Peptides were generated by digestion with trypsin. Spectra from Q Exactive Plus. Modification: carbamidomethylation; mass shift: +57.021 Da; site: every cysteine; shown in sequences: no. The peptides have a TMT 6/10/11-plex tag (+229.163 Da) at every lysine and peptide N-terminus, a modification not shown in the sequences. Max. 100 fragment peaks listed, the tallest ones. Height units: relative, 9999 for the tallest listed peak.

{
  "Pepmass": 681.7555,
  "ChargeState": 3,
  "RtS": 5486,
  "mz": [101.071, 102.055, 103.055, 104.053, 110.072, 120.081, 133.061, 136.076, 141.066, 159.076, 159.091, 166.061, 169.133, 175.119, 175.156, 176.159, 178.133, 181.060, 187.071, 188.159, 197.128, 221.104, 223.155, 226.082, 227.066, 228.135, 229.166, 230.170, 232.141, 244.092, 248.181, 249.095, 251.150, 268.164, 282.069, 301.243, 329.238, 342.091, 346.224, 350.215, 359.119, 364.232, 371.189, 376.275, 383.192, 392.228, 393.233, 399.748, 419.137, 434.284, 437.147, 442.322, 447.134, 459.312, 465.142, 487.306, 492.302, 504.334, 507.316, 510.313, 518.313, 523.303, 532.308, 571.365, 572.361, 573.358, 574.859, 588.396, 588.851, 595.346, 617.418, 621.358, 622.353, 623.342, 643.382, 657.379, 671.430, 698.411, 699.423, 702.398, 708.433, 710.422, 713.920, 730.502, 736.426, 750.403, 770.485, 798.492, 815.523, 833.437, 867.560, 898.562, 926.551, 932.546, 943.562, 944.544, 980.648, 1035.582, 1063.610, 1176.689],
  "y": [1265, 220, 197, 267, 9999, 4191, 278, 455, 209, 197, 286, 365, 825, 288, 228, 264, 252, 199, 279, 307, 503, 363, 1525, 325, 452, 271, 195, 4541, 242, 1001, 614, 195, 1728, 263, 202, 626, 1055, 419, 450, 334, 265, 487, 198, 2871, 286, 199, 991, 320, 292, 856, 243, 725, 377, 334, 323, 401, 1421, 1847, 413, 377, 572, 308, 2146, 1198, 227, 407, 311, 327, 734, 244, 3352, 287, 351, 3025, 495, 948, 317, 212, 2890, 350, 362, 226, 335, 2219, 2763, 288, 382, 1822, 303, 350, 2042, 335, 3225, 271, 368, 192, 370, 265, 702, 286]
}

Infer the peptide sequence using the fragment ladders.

Precursor m/z = 681.7555, charge = 3+, neutral mass = 2042.245 Da.

y-ion series, C-terminus onward, starting at 19.018 (water plus a proton):
y1 376.275: +357.257 = K(+229.16)
y2 504.334: +128.059 = Q
y3 617.418: +113.084 = L/I
y4 730.502: +113.084 = L/I
y5 867.560: +137.058 = H
y6 980.648: +113.088 = L/I
Taking the last y ion from MH+ leaves 1062.60 = a gap (residues unknown)

Stepping through the b ions from the N-terminus, beginning from a proton (1.007):
b1 329.238: +328.231 = V with the terminal +229.16
b2 442.322: +113.084 = L/I
b3 571.365: +129.043 = E
b4 699.423: +128.058 = Q
b5 798.492: +99.069 = V
b6 926.551: +128.059 = Q
b7 1063.610: +137.059 = H
b8 1176.689: +113.079 = L/I

Sequence matched: VLEQVQHIHLLQK (theoretical mass 2042.241 Da). The masses do not tell L from I, so that choice is not read from the ladders.

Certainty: 0.99
Fragment ions: 101.071 is imm(Q) | 102.055 is imm(E) | 110.072 is imm(H) | 223.155 is HI-CO internal | 228.135 is QV internal | 230.170 is cleaved tag | 251.150 is HI internal | 301.243 is a1 | 329.238 is b1 | 364.232 is IHL internal | 371.189 is LEQ internal | 376.275 is y1 | 434.284 is y5^2 | 442.322 is b2 | 487.306 is y2-NH3 | 504.334 is y2 | 523.303 is b7-H2O^2 | 532.308 is b7^2 | 571.365 is b3 | 588.851 is b8^2 | 617.418 is y3 | 657.379 is b9^2 | 671.430 is a4 | 699.423 is b4 | 713.920 is b10^2 | 730.502 is y4 | 798.492 is b5 | 867.560 is y5 | 898.562 is a6 | 926.551 is b6 | 980.648 is y6 | 1063.610 is b7 | 1176.689 is b8